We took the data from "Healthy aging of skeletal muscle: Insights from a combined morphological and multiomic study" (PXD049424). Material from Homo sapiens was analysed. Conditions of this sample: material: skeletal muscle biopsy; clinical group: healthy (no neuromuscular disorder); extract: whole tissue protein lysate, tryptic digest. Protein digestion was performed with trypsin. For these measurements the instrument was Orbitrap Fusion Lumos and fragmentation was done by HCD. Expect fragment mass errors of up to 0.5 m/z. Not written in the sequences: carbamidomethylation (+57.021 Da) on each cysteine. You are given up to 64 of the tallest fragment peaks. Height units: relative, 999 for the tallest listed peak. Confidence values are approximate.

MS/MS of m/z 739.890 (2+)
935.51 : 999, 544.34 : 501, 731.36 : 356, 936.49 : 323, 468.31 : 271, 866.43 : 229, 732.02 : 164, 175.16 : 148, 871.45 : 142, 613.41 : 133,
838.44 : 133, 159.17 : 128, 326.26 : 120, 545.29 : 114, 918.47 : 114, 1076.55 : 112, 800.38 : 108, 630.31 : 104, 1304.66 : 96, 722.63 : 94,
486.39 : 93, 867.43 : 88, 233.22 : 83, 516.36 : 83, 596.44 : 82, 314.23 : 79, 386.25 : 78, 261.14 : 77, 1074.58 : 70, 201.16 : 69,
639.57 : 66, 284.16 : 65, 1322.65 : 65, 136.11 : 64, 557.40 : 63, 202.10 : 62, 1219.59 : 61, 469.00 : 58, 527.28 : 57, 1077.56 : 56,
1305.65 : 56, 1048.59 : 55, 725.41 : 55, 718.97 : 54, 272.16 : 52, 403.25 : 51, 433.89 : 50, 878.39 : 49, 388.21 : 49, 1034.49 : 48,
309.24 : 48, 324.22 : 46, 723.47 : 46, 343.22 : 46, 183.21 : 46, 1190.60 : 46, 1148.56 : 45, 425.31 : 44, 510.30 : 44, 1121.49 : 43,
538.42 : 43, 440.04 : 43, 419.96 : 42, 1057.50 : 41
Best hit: SNWRPPQPINNR
Probability: 0.90
PTMs: none; Protein: Carbonic anhydrase 3 (CA3, P07451); Organism: Homo sapiens; Neutral mass: 1477.765 Da; Stretches of unproven order: S1-N2, P6-Q7
Fragment matches:
* 935.51 = y8
* 544.34 = b4
* 731.36 = p-H2O++
* 936.49 = y8 isotope
* 468.31 = y8++
* 866.43 = b7
* 175.16 = y1
* 613.41 = y5
* 838.44 = y7
* 159.17 = imm(W)
* 545.29 = b4 isotope
* 918.47 = y8-NH3
* 1076.55 = b9
* 1304.66 = b11
* 867.43 = b7 isotope
* 516.36 = y4
* 386.25 = y3-NH3
* 1074.58 = y9-NH3
* 639.57 = y10++
* 202.10 = b2
* 527.28 = b4-NH3
* 1077.56 = b9 isotope
* 1305.65 = b11 isotope
* 1048.59 = a9
* 272.16 = y2-NH3
* 403.25 = y3
* 388.21 = b3
* 1190.60 = b10
* 419.96 = y7++